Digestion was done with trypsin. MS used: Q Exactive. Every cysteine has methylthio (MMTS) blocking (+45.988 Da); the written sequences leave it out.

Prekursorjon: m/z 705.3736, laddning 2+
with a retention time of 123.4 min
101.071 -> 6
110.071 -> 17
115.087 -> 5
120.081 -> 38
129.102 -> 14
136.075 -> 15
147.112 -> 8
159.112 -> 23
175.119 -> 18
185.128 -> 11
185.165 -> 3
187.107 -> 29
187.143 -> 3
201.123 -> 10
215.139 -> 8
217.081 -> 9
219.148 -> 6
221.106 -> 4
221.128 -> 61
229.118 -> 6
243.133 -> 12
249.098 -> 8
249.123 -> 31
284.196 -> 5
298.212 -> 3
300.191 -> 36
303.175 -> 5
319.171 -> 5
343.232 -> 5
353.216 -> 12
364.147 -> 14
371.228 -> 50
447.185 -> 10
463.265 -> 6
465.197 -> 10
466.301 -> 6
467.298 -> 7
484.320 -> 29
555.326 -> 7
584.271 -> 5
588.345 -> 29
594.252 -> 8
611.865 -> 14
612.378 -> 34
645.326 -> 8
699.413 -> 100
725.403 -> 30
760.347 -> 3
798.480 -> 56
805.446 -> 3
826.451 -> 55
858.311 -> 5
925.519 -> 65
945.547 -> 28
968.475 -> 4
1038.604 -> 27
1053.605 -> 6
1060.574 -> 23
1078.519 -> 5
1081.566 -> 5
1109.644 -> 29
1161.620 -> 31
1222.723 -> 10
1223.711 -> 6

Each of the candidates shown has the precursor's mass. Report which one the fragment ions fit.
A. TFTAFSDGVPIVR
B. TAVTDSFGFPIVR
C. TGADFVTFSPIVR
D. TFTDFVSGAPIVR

It's D: TFTDFVSGAPIVR.

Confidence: 99%
What each peak is:
* 175.119 = y1
* 484.320 = y4
* 612.378 = y6
* 699.413 = y7
* 798.480 = y8
* 945.547 = y9
* 1060.574 = y10
* 1161.620 = y11
* 249.123 = b2
* 465.197 = b4
* 467.298 = y4-NH3
* 447.185 = b4-H2O
* 594.252 = b5-H2O
* 221.128 = a2
* 217.081 = internal-TD
* 364.147 = internal-FTD
* 120.081 = imm. F
Apparently also in the isolation window: SVIAIVTHGVLSGR/2 at m/z 704.92, with b2 187.107, b3 300.191, y3 319.171, b4 371.228, y6 588.345, y7 725.403, y8 826.451, y9 925.519, y10 1038.604, y11 1109.644, y12 1222.723